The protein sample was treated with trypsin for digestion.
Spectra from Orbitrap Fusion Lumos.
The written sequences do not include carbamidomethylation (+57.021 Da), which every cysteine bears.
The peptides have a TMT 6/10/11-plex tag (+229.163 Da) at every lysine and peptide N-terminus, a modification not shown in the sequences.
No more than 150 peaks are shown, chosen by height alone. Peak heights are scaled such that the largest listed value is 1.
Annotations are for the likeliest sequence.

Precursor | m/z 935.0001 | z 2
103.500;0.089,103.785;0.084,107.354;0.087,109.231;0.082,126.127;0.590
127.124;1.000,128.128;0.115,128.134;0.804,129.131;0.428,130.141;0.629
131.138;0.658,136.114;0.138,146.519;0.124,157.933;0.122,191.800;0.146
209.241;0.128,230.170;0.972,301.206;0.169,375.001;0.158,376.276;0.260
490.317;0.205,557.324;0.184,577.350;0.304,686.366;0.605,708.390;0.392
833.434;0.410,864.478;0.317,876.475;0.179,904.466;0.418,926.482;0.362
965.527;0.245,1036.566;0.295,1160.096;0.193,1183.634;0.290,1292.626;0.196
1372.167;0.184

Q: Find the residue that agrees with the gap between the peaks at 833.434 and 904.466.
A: Peak-to-peak difference 71.032; matches alanine (A), residue mass 71.037.

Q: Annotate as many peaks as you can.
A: 376.276 = y1, 490.317 = y2, 577.350 = y3, 708.390 = y4, 864.478 = y6, 965.527 = y7, 1036.566 = y8, 1183.634 = y9, 301.206 = b1, 557.324 = b3, 686.366 = b4, 833.434 = b5, 904.466 = b6, 876.475 = a6, 926.482 = p-17^2, 230.170 = intact tag, 126.127 = reporter ion, 127.124 = reporter ion, 128.128 = reporter ion, 128.134 = reporter ion, 129.131 = reporter ion, 130.141 = reporter ion, 131.138 = reporter ion

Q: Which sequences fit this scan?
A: AQQEFATGVMSNK - 99%

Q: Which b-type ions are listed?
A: b1, b3, b4, b5 and b6.

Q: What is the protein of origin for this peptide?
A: Secretory carrier-associated membrane protein (SCAMP1, A0ABI7Y9M7), residues 301 to 313.

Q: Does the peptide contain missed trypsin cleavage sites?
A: No.

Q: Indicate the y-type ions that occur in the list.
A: y1, y2, y3, y4, y6, y7, y8 and y9.